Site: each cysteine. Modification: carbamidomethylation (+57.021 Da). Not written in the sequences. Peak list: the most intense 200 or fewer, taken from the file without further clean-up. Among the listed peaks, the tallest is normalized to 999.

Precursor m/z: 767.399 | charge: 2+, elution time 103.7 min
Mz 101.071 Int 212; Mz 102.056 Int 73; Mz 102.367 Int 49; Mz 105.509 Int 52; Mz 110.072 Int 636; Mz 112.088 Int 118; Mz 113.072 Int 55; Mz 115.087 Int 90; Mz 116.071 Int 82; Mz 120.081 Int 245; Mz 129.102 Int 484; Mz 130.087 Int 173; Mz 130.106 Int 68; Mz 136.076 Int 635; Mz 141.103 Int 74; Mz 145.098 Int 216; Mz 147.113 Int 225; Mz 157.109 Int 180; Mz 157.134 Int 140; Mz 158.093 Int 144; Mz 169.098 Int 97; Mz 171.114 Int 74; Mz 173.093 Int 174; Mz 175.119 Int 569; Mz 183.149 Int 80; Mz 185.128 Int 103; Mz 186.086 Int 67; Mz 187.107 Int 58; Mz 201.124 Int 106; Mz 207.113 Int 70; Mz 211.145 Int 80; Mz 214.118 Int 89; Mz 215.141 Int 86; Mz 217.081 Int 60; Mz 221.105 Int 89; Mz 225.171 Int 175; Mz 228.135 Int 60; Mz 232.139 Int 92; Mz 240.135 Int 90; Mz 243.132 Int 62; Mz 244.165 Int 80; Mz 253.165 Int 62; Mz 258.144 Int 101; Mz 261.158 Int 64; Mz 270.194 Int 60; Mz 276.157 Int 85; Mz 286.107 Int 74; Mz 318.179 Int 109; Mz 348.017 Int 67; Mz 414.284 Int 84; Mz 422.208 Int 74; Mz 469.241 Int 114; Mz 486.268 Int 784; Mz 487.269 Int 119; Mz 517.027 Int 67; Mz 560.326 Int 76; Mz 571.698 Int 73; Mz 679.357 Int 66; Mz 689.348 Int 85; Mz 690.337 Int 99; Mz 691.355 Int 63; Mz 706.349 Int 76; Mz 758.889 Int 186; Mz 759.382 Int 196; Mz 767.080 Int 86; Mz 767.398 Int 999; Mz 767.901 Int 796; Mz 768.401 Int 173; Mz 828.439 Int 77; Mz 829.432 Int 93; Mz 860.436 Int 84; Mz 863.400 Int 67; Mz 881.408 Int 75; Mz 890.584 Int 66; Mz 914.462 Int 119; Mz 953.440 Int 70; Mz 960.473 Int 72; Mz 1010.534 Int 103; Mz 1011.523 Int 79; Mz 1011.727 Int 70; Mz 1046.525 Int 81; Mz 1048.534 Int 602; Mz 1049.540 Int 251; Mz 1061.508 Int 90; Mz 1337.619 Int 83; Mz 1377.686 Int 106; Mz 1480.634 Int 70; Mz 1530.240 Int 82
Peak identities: y1 +R 175.12 | y2 +G 232.14 | y7 828.44 | y9 +GY 1048.53 | y12 +LTD 1377.69 | y12 2+ 689.35 | b2 +RL 270.19 | b4 +TD 486.27 | b6 +GY 706.35 | b7 2+ +H 422.21 | b8 +A 914.46 | b9 +F 1061.51 | y1-H2O 157.11 | y1-NH3 158.09 | b2-NH3 253.17 | b4-NH3 469.24 | precursor-NH3 2+ 758.89 | precursor 2+ 767.40 | int QG 186.09 | int TD 217.08 | int FL 261.16 | imm Q 101.07 | imm H 110.07 | imm R-NH3 112.09 | imm F 120.08 | imm Y 136.08 | b4 isotope 487.27 | precursor 2+ isotope 767.90 | precursor 2+ 2nd isotope 768.40 | y9 isotope 1049.54
Best match: RLTDGYHAFLQGR
ID confidence: high, 99%
Lower-ranked matches: none close
Molecular formula: C68H104N22O19 | Intensity explained: 58% | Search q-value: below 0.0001 | Protein match: Carbonic anhydrase (cah_1, A0ABR4RKQ0) | Species: Bordetella bronchiseptica | Neutral mass: 1532.783 Da | Stretches of unproven order: T3-D4, G5-Y6, L10-Q11

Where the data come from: The analysed material came from Bordetella bronchiseptica. The study examines how Bordetella species cope with copper excess. Bacteria grown in Stainer-Scholte medium with or without 2 mM CuSO4 were analysed by shotgun proteomics of soluble and insoluble fractions to find copper-induced proteins. Conditions of this sample: material: cells; medium: Stainer-Scholte medium. The peptides result from digestion with trypsin. Mass spectrometer: Q Exactive.